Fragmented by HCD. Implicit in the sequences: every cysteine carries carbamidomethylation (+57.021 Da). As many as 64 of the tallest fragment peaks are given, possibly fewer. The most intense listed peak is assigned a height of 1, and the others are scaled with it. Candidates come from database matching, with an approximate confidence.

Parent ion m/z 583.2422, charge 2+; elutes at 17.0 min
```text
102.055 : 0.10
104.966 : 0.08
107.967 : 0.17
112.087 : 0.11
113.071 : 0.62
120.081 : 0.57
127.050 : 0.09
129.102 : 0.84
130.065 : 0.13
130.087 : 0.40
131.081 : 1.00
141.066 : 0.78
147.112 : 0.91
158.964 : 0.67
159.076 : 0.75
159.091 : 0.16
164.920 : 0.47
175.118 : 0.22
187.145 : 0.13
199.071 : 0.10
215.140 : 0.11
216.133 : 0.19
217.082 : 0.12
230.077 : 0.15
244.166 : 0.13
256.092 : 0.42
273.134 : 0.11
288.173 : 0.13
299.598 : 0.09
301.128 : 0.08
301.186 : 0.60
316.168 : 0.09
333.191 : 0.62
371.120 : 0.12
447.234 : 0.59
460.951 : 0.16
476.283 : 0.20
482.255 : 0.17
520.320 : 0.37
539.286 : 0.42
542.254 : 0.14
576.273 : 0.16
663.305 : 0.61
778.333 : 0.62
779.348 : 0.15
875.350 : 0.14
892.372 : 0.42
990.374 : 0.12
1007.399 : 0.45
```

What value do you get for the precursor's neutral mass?
In daltons, 1164.470, from (m/z − 1.00728) × 2.

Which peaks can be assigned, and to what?
| m/z | ion |
|---|---|
| 147.112 | y1 |
| 333.191 | y2 |
| 447.234 | y3 |
| 576.273 | y4 |
| 663.305 | y5 |
| 778.333 | y6 |
| 892.372 | y7 |
| 1007.399 | y8 |
| 159.076 | b2 |
| 129.102 | y1-H2O |
| 130.087 | y1-NH3 |
| 316.168 | y2-NH3 |
| 875.350 | y7-NH3 |
| 990.374 | y8-NH3 |
| 141.066 | b2-H2O |
| 256.092 | b3-H2O |
| 371.120 | b4-NH3 |
| 131.081 | a2 |
| 199.071 | internal-TD-H2O |
| 217.082 | internal-TD |
| 230.077 | internal-DN |
| 273.134 | internal-NW-CO |
| 301.128 | internal-NW |
| 102.055 | imm E |
| 159.091 | imm W |

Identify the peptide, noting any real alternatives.
1. GTDNDSENWK	99%

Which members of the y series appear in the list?
y1, y2, y3, y4, y5, y6, y7 and y8.